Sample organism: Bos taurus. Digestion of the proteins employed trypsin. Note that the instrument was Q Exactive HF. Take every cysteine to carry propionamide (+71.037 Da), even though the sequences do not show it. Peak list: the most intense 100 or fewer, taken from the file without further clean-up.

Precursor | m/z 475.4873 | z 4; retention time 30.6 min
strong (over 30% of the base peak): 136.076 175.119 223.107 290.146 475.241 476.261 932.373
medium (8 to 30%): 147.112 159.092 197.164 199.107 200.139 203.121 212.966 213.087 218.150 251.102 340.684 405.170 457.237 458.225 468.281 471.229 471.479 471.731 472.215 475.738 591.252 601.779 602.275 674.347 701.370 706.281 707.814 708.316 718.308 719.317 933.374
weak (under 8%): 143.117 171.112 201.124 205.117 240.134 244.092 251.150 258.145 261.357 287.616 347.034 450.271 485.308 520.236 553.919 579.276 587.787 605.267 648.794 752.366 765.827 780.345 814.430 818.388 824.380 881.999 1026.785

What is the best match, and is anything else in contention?
KIKDPDAAKPEDWDDR
How sure: 99%

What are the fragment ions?
imm(W) (159.092), y1 (175.119), y4-NH3^2 (287.616), y2 (290.146), b6-NH3^2 (340.684), y3 (405.170), b4-NH3 (468.281), precursor-NH3^4 (471.229), precursor-NH3^4 iso1 (471.479), precursor-NH3^4 iso2 (471.731), y12^3 (472.215), b4 (485.308), y4 (591.252), y10^2 (601.779), y10^2 iso1 (602.275), y5 (706.281), y12^2 (707.814), y12^2 iso1 (708.316), y7 (932.373), y7 iso1 (933.374)

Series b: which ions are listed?
b4.

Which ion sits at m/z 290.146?
That peak, m/z 290.146, is y2: the last 2 residues (DR), charge 1+.

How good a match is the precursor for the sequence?
The deviation from the calculated m/z of 475.4865 is +1.6 ppm.